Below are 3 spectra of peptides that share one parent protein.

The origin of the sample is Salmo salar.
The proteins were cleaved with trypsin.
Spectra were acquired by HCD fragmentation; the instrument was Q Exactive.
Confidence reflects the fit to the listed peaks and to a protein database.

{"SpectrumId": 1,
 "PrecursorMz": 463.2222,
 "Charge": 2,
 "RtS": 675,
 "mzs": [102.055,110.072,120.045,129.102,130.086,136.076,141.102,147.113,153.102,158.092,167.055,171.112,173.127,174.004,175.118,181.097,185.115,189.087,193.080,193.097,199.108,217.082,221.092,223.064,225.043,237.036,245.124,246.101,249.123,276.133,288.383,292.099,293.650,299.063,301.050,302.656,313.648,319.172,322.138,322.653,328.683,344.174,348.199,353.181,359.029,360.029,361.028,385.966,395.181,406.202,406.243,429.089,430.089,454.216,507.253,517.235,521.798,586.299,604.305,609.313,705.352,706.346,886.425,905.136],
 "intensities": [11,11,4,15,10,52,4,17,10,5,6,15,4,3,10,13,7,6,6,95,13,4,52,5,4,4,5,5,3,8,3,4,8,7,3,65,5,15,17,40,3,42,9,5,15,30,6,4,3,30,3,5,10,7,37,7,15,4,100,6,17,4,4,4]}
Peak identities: 175.118: y1 +R, 319.172: y3 +GS, 406.202: y4 +S, 507.253: y5 +T, 604.305: y6 +P, 302.656: y6^2, 705.352: y7 +T, 353.181: y7^2, 221.092: b2 +GY, 322.138: b3 +T, 158.092: y1-NH3, 245.124: y2-NH3, 586.299: y6-H2O, 293.650: y6-H2O^2, 344.174: y7-H2O^2, 193.097: a2, 454.216: prec-H2O^2, 171.112: internal TP-CO, 181.097: internal TP-H2O, 189.087: internal TS, 199.108: internal TP, 136.076: immonium Y
Peptide call: GYTPTSGSR
Estimated probability: 99%

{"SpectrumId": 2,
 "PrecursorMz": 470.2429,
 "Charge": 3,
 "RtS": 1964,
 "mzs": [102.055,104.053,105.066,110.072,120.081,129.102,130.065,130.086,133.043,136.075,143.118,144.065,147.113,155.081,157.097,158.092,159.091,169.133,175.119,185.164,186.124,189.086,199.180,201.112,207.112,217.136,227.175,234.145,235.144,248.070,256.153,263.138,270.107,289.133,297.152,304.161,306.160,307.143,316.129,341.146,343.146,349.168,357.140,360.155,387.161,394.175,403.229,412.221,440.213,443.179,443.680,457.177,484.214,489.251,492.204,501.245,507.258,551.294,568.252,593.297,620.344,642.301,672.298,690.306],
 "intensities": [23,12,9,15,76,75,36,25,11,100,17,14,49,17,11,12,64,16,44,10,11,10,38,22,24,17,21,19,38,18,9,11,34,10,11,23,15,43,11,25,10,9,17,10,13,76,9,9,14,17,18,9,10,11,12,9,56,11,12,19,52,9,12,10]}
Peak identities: 147.113: y1 +K, 307.143: y2 +C[+57.0215], 394.175: y3 +S, 507.258: y4 +L, 620.344: y5 +L, 263.138: b2 +VY, 690.306: b7, 129.102: y1-H2O, 130.086: y1-NH3, 289.133: y2-H2O, 489.251: y4-H2O, 672.298: b7-H2O, 235.144: a2, 270.107: internal PGD, 341.146: internal PGDA, 357.140: internal SPGD, 440.213: internal PGDAV, 133.043: immonium C(cam), 136.075: immonium Y
Peptide call: VYSPGDAVLLSC[+57.0215]K
Estimated probability: 99%

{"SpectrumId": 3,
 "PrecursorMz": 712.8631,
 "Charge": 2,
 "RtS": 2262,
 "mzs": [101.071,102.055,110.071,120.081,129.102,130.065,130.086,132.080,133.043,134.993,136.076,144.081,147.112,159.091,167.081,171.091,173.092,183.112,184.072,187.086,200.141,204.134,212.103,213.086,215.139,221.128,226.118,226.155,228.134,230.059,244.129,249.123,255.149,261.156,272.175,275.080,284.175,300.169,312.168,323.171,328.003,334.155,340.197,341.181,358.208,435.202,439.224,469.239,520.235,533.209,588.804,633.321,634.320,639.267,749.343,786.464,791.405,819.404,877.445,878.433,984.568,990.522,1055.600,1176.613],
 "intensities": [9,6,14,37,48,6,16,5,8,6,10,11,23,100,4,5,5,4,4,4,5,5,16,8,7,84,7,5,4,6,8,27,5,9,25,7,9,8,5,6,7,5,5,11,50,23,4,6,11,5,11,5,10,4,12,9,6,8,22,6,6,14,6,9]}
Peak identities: 147.112: y1 +K, 261.156: y2 +N, 358.208: y3 +P, 634.320: y5 +FE, 749.343: y6 +D, 877.445: y7 +K, 439.224: y7^2, 990.522: y8 +I, 1176.613: y9 +W, 588.804: y9^2, 249.123: b2 +TF, 435.202: b3 +W, 791.405: b6 +IKD, 129.102: y1-H2O, 130.086: y1-NH3, 244.129: y2-NH3, 340.197: y3-H2O, 341.181: y3-NH3, 469.239: y4-H2O, 221.128: a2, 212.103: internal PN, 272.175: internal WI-CO, 300.169: internal WI, 334.155: internal FW, 520.235: internal KDFE, 102.055: immonium E, 120.081: immonium F, 159.091: immonium W
Peptide call: TFWIKDFEPNK
Estimated probability: 99%

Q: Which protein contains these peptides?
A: Beta-2-glycoprotein 1 (LOC106564885, A0A1S3L7B6).

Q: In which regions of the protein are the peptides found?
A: VYSPGDAVLLSCK (42-54), GYTPTSGSR (56-64), TFWIKDFEPNK (281-291).

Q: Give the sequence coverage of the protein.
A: They cover 33 of 351 residues (9%).